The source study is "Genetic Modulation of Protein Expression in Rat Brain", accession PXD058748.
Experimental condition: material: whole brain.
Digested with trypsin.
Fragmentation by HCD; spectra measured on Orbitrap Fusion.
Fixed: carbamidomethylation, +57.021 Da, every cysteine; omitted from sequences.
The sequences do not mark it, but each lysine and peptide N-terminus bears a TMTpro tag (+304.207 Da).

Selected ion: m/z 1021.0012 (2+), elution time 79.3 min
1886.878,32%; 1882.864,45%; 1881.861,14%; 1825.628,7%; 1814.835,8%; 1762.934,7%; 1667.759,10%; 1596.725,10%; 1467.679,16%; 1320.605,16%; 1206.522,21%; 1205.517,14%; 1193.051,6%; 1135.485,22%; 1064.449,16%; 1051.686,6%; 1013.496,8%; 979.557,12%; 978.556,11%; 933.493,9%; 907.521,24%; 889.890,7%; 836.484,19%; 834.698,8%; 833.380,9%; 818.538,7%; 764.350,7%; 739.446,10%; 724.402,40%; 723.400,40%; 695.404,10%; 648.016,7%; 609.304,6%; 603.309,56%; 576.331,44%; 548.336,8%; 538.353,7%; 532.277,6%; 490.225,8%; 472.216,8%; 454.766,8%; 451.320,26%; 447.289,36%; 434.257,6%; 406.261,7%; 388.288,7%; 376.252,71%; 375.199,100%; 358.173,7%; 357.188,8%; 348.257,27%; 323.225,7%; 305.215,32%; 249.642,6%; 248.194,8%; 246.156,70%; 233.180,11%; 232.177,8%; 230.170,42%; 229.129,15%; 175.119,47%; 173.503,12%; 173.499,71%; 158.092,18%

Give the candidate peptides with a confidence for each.
AAEFLAACAGGDLDEAR - near certain, 99%

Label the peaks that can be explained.
175.119 y1
246.156 y2
375.199 y3
490.225 y4
603.309 y5
1205.517 y12
833.380 y16++
376.252 b1
447.289 b2
576.331 b3
723.400 b4
836.484 b5
907.521 b6
978.556 b7
158.092 y1-NH3
229.129 y2-NH3
357.188 y3-H2O
358.173 y3-NH3
472.216 y4-H2O
348.257 a1
548.336 a3
695.404 a4
305.215 tag ion
979.557 b7 isotope

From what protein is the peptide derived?
Protein phosphatase 1 regulatory subunit (Ppp1r12c, A0A0G2K4R1), residues 54 to 70.